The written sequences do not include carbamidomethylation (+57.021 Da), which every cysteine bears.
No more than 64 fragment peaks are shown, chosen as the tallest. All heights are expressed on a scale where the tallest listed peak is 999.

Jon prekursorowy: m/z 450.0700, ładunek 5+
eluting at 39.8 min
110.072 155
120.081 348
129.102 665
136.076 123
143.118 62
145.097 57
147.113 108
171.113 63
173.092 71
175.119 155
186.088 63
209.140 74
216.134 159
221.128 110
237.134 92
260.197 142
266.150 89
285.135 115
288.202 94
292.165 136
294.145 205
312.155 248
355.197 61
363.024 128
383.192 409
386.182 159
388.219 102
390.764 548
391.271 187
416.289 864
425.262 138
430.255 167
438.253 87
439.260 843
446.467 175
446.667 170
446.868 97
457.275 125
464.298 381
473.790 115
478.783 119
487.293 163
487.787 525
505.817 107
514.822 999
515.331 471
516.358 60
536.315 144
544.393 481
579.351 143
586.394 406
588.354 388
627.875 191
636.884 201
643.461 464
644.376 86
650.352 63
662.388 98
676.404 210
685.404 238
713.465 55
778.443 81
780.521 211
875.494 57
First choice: SKTAVYKVPPFTFHVKKIR - 99%
Monoisotopic mass: 2245.3099 Da; Backbone bonds with an ion: 14 of 18; From protein: Caveolae-associated protein 1 (CAVIN1, Q6NZI2); Order taken from the database: S1-K2, T3-A4, V5-Y6
Peak labels:
110.072 155 (immonium H)
120.081 348 (immonium F)
129.102 665 (unknown)
136.076 123 (immonium Y)
143.118 62 (internal AV-CO)
145.097 57 (internal TA-CO)
147.113 108 (unknown)
171.113 63 (internal AV)
173.092 71 (internal TA)
175.119 155 (y1)
186.088 63 (unknown)
209.140 74 (internal HV-CO)
216.134 159 (b2)
221.128 110 (unknown)
237.134 92 (internal HV)
260.197 142 (unknown)
266.150 89 (unknown)
285.135 115 (internal FH)
288.202 94 (y2)
292.165 136 (internal YK)
294.145 205 (unknown)
312.155 248 (unknown)
355.197 61 (unknown)
363.024 128 (unknown)
383.192 409 (unknown)
386.182 159 (internal TFH)
388.219 102 (b4)
390.764 548 (y6^2+)
391.271 187 (unknown)
416.289 864 (unknown)
425.262 138 (unknown)
430.255 167 (b8-H2O^2+)
438.253 87 (unknown)
439.260 843 (b8^2+)
446.467 175 (prec-H2O^5+)
446.667 170 (prec-NH3^5+)
446.868 97 (prec-NH3^5+ isotope)
457.275 125 (y11^3+)
464.298 381 (y7^2+)
473.790 115 (unknown)
478.783 119 (b9-H2O^2+)
487.293 163 (unknown)
487.787 525 (b9^2+)
505.817 107 (y8-H2O^2+)
514.822 999 (y8^2+)
515.331 471 (unknown)
516.358 60 (unknown)
536.315 144 (b10^2+)
544.393 481 (y4)
579.351 143 (y9-H2O^2+)
586.394 406 (unknown)
588.354 388 (y9^2+)
627.875 191 (y10-H2O^2+)
636.884 201 (y10^2+)
643.461 464 (y5)
644.376 86 (unknown)
650.352 63 (b6)
662.388 98 (unknown)
676.404 210 (y11-H2O^2+)
685.404 238 (y11^2+)
713.465 55 (unknown)
778.443 81 (b7)
780.521 211 (y6)
875.494 57 (unknown)

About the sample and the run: Species sampled: Homo sapiens. Cleavage enzyme: trypsin. The spectra were recorded with HCD fragmentation.